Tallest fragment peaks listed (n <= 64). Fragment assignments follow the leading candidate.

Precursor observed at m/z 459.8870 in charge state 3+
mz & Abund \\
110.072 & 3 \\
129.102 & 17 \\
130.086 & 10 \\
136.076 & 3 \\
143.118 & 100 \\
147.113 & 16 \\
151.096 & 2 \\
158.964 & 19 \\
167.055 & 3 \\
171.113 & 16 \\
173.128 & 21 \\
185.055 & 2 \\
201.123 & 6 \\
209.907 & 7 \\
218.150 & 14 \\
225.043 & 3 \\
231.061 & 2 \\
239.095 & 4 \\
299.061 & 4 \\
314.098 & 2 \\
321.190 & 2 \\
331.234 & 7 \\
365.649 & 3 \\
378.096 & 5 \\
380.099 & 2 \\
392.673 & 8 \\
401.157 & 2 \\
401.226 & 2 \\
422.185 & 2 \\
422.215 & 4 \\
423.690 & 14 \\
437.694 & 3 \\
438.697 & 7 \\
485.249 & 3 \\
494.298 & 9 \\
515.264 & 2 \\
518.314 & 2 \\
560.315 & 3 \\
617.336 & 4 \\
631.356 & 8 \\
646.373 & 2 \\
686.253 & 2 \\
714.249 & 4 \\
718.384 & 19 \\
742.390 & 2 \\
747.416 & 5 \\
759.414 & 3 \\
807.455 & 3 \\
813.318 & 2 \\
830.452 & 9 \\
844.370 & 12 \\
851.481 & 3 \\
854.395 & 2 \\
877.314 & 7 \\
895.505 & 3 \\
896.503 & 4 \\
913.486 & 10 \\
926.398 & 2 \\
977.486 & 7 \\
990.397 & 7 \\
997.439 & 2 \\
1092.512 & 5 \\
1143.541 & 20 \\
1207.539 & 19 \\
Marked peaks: y1 +K = 147.113 | y2 +A = 218.150 | y3 +L = 331.234 | y4 +Y = 494.298 | y5 +H = 631.356 | y6 +Q = 759.414 | y7 +A = 830.452 | y8 +M[Oxidation] = 977.486 | y9 +D = 1092.512 | y10 +D = 1207.539 | b2 +GI = 171.113 | y1-H2O = 129.102 | y1-NH3 = 130.086 | y2-NH3 = 201.123 | y6-NH3 = 742.390 | y8-CH4SO = 913.486 | y10-CH4SO = 1143.541 | a2 = 143.118 | DD internal = 231.061 | DDM[Oxidation] internal = 378.096 | HYLA internal = 485.249 | imm. H = 110.072 | imm. Y = 136.076
Candidate peptides:
1. GIDDM[Oxidation]AQHYLAK (99%)
Mods: oxidation on M5; Mass error: -0.2 ppm; From protein: Thermosome subunit (ths, A0A2K5ANY4); Position in protein: 301-312; Taxon: Candidatus Nitrosocaldus; Measured neutral mass: 1376.639 Da; Order not shown by the fragments: G1-I2

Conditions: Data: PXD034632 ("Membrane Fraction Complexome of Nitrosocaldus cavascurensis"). The biological source of the sample is Candidatus Nitrosocaldus cavascurensis. Experimental condition: material: cell membrane fraction; medium: freshwater medium with 1 mM ammonium chloride and 1 mM pyruvate; setting: bioreactor batch culture at 68 °C, pH 7.0; extract: n-dodecyl-beta-D-maltoside solubilized membrane proteins, blue-native PAGE gel bands. Enzymatic digestion was performed using trypsin. The instrument was Q Exactive HF. Where isotope peaks gave a fragment's charge, it was converted to its singly charged m/z.